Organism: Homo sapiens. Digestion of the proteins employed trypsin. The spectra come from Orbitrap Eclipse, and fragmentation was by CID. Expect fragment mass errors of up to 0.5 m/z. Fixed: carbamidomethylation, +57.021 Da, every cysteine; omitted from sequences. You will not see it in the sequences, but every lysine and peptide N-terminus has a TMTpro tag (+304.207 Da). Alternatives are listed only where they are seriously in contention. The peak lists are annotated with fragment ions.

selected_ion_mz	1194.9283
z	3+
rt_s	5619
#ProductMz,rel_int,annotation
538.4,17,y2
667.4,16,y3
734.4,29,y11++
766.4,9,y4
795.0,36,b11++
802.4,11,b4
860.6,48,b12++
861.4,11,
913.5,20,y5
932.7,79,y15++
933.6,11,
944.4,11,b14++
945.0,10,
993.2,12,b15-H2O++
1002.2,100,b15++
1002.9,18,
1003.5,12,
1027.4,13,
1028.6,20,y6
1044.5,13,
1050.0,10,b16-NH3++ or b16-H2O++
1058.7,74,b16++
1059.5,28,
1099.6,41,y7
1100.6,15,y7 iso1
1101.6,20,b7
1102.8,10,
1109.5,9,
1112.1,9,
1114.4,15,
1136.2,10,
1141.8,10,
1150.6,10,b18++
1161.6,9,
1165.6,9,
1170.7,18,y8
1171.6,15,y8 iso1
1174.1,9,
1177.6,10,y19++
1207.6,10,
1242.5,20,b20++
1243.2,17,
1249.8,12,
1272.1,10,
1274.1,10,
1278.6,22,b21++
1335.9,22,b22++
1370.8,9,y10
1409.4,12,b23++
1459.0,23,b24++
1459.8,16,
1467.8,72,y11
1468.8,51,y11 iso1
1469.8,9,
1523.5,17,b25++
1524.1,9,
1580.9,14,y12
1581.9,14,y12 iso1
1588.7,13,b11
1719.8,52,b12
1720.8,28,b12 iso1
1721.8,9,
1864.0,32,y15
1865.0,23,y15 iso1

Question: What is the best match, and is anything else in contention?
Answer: SHCIAEVENDEMPADLPSLAADFVESK
Match confidence: high

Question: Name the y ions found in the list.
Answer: y2, y3, y4, y5, y6, y7, y8, y10, y11, y12, y15 and y19.

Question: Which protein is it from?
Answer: Albumin (ALB, P02768), residues 311 to 337.